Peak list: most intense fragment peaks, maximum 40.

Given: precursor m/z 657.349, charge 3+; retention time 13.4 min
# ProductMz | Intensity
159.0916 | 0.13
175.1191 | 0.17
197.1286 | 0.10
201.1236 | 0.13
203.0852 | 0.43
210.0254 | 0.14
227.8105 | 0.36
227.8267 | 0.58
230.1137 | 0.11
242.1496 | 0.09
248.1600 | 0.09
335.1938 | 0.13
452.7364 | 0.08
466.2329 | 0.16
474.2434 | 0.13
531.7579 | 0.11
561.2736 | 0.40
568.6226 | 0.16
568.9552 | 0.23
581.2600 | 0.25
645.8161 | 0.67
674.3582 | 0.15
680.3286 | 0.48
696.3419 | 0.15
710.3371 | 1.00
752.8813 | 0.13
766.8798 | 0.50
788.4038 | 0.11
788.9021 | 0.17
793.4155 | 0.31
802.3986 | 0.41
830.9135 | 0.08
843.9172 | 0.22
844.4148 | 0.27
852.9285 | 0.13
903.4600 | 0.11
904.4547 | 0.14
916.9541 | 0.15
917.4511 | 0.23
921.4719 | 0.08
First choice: VSLQAVLEAANAEISGGNAR (prob. 60%)
Peak annotations:
y6	561.2736
y1	175.1191
y7	674.3582
y5	474.2434

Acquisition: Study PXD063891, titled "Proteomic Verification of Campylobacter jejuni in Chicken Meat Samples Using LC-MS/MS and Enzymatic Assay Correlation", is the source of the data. The sample: material: bacterial colonies isolated from retail chicken meat; medium: selective agar, microaerobic, 37 °C; extract: whole-cell lysate, in-gel trypsin digest. Digested with trypsin. Recorded on Orbitrap Exploris 240.